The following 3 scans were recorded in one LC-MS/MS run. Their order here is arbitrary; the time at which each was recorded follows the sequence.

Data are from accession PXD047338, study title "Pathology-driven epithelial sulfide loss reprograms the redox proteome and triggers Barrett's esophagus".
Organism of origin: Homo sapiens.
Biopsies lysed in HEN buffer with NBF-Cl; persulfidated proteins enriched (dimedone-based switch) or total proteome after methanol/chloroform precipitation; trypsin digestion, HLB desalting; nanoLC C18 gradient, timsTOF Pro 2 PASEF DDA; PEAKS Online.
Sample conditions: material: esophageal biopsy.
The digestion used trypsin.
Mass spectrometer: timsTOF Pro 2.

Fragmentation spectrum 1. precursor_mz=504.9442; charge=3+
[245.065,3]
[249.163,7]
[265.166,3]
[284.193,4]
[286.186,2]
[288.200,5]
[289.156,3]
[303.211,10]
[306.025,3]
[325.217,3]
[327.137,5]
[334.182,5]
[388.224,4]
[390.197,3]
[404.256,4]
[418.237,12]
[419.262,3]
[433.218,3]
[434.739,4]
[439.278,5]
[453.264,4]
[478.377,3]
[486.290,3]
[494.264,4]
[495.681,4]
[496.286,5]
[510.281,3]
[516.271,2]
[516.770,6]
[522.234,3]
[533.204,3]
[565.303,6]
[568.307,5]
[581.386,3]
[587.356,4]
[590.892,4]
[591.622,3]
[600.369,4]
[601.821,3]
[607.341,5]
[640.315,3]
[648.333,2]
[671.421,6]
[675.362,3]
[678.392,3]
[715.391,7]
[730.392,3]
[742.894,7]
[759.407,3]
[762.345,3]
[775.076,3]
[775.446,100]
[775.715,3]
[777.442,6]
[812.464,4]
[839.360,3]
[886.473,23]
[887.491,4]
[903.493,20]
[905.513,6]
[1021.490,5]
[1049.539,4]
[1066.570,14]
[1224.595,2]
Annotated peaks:
| m/z | ion |
|---|---|
| 303.211 | y2 |
| 418.237 | y3 |
| 565.303 | y4 |
| 678.392 | y5 |
| 775.446 | y6 |
| 388.224 | y6++ |
| 903.493 | y7 |
| 1066.570 | y8 |
| 334.182 | b3 |
| 286.186 | y2-NH3 |
| 886.473 | y7-NH3 |
| 1049.539 | y8-NH3 |
| 284.193 | int. AVL |
Proposed sequence: YAVLYQPLFDKR - 99%
Elution time: 78.7 minutes

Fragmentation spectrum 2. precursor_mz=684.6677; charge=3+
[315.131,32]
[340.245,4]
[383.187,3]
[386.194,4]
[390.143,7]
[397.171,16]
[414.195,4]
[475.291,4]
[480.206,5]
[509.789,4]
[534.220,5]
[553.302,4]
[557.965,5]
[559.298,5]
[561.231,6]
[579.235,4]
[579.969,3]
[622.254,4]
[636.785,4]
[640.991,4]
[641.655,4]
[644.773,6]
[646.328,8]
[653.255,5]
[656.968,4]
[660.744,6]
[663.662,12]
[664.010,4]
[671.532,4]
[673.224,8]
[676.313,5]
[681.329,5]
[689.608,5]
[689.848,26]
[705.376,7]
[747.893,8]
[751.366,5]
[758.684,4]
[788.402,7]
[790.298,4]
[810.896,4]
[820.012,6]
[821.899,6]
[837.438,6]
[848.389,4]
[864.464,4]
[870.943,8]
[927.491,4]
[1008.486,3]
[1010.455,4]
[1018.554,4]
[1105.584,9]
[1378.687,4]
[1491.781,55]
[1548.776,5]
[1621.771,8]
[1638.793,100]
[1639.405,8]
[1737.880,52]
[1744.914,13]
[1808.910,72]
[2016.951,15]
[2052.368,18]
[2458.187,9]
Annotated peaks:
| m/z | ion |
|---|---|
| 475.291 | y4 |
| 705.376 | y6 |
| 1018.554 | y10 |
| 509.789 | y10++ |
| 1105.584 | y11 |
| 553.302 | y11++ |
| 646.328 | y13++ |
| 1378.687 | y14 |
| 689.848 | y14++ |
| 1491.781 | y15 |
| 1638.793 | y16 |
| 1737.880 | y17 |
| 1808.910 | y18 |
| 315.131 | b3 |
| 414.195 | b4 |
| 561.231 | b5 |
| 681.329 | y14-NH3++ |
| 1621.771 | y16-NH3 |
| 810.896 | y16-H2O++ |
| 1744.914 | y18-CH4SO |
| 397.171 | b4-NH3 |
Proposed sequence: DQAVM(ox)ISGESGAGKTEATKR - 99%
Elution time: 22.8 minutes

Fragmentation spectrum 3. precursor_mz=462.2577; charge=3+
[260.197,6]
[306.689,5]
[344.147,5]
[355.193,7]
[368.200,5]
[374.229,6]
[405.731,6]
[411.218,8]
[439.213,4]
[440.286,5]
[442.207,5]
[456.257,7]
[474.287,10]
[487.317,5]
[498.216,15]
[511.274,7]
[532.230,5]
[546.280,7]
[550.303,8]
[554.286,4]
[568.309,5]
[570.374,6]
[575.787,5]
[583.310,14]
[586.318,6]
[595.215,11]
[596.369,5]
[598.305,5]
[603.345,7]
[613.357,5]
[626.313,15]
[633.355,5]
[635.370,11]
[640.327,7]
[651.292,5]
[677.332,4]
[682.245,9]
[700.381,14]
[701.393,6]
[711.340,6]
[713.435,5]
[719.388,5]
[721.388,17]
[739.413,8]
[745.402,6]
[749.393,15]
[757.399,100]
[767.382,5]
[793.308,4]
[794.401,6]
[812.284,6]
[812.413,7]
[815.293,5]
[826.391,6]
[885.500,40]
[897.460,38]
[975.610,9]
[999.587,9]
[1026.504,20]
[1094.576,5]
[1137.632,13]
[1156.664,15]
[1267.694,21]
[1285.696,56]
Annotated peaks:
| m/z | ion |
|---|---|
| 260.197 | y2 |
| 474.287 | y4 |
| 603.345 | y5 |
| 700.381 | y6 |
| 757.399 | y7 |
| 885.500 | y8 |
| 1156.664 | y11 |
| 1285.696 | y12 |
| 586.318 | y5-NH3 |
| 739.413 | y7-H2O |
| 1267.694 | y12-H2O |
| 554.286 | b11-H2O++ |
| 456.257 | precursor-H2O+++ |
| 344.147 | int. EVD |
Proposed sequence: VEGTLKGPEVDLK - 99%
Elution time: 48.5 minutes